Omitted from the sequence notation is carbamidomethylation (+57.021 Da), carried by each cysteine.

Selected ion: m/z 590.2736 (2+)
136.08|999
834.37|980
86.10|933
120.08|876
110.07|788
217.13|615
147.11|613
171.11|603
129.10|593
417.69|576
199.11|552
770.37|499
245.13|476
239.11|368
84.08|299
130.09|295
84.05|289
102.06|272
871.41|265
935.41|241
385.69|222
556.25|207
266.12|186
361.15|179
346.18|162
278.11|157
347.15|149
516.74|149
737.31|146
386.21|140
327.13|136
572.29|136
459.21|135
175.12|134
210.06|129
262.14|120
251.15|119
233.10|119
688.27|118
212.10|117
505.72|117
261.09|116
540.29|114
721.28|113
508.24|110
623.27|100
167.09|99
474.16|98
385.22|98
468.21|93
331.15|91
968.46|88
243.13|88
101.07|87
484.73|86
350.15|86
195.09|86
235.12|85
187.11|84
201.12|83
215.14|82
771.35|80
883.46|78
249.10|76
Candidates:
1. FPTPNDM(+15.99)VDK (confidence 99%)
Molecular formula: C51H78N12O18S
Monoisotopic mass: 1178.5278 Da
Matched intensity: 48%
Cleavages seen: 8 of 9
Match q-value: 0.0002
Ion assignments:
imm. K-NH3	84.08
imm. F	120.08
y1-H2O	129.10
y1-NH3	130.09
y1	147.11
a2	217.13
b2	245.13
y2	262.14
PND internal	327.13
b3	346.18
y7-CH4SO²⁺	385.69
y7²⁺	417.69
y8-H2O²⁺	459.21
y8²⁺	468.21
PNDM(+15.99) internal	474.16
y4	508.24
y9²⁺	516.74
y5	623.27
y6	737.31
y7-CH4SO	770.37
y7	834.37
y8-CH4SO	871.41
y8	935.41

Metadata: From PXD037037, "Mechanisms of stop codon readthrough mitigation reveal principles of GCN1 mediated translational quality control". The study's record names Caenorhabditis elegans and Homo sapiens. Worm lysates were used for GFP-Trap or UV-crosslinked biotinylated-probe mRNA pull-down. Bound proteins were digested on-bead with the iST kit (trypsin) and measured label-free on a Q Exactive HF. The sample was digested using trypsin. Spectra were recorded on Q Exactive HF using HCD fragmentation.